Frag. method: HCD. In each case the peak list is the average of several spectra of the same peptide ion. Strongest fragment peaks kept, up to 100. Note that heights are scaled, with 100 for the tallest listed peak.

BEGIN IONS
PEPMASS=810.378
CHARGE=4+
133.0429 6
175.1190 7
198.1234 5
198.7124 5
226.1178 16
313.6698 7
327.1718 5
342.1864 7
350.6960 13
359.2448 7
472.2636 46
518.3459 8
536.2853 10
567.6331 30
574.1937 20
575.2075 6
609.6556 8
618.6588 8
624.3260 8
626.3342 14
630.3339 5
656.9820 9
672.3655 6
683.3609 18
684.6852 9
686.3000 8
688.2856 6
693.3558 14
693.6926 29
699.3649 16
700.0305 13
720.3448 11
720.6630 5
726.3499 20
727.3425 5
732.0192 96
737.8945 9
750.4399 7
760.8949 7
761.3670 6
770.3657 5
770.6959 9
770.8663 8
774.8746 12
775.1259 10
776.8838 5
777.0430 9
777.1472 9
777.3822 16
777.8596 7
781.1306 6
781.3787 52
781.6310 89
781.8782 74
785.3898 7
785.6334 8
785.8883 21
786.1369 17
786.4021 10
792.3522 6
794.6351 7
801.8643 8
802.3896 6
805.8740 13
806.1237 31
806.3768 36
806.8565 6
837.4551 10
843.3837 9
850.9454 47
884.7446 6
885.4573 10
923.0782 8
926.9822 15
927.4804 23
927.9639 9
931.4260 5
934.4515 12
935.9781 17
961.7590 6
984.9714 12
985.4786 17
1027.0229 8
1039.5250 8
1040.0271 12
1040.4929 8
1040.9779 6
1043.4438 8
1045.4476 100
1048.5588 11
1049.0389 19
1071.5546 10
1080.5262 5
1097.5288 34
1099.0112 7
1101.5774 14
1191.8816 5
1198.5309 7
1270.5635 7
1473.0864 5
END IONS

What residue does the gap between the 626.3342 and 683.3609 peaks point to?
It works out to 57.0267, which fits glycine (G) (residue mass 57.0215).

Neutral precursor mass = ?
Neutral mass: 3237.483 Da; formula: (m/z − 1.00728) × 4.

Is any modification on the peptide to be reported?
Yes. Present: an iTRAQ 4-plex tag on the N-terminus, carbamidomethylation on C7, phosphorylation on S13 and an iTRAQ 4-plex tag on K17.

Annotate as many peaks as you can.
[(133.0429, "imm(C(cam))"), (175.1190, "y1"), (198.1234, "int(PQ-CO)"), (226.1178, "int(PQ)"), (327.1718, "int(PQT)"), (359.2448, "y3"), (472.2636, "b3"), (536.2853, "y9++"), (567.6331, "y13+++"), (574.1937, "int(PGGC[Carbamidomethyl]SD)"), (626.3342, "b5"), (630.3339, "int(PEMK[iTRAQ4plex])"), (656.9820, "y15+++"), (672.3655, "y10++"), (683.3609, "b6"), (732.0192, "y17+++"), (737.8945, "y11++"), (770.3657, "y18+++"), (770.6959, "y18+++ isotope"), (785.8883, "p-H3PO4++++"), (786.1369, "p-H3PO4++++ isotope"), (805.8740, "p-H2O++++"), (806.1237, "p-NH3++++"), (806.3768, "p-NH3++++ isotope"), (837.4551, "y7"), (843.3837, "b7"), (850.9454, "y13++"), (885.4573, "y14-H3PO4++"), (923.0782, "y23+++"), (934.4515, "y14++"), (935.9781, "y15-H3PO4++"), (984.9714, "y15++"), (985.4786, "y15++ isotope"), (1040.4929, "y16-NH3++"), (1040.9779, "y16-NH3++ isotope"), (1045.4476, "b9"), (1048.5588, "y17-H3PO4++"), (1071.5546, "y9"), (1097.5288, "y17++"), (1198.5309, "y19++"), (1270.5635, "b11")]

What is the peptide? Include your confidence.
  [iTRAQ4plex]-VNNPGGC[Carbamidomethyl]SDPQTS[Phospho]PEMK[iTRAQ4plex]PHSYLDAIR	0.99

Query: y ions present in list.
y1, y3, y7, y9, y10, y11, y13, y14, y15, y17, y18, y19 and y23.

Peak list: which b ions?
b3, b5, b6, b7, b9 and b11.

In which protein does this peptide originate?
E3 ubiquitin-protein ligase makorin-2 (Mkrn2, Q9ERV1), residues 127 to 152.

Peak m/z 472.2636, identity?
Ion: b3. m/z: 472.2636. Corresponds to the first 3 residues (VNN), charge 1+.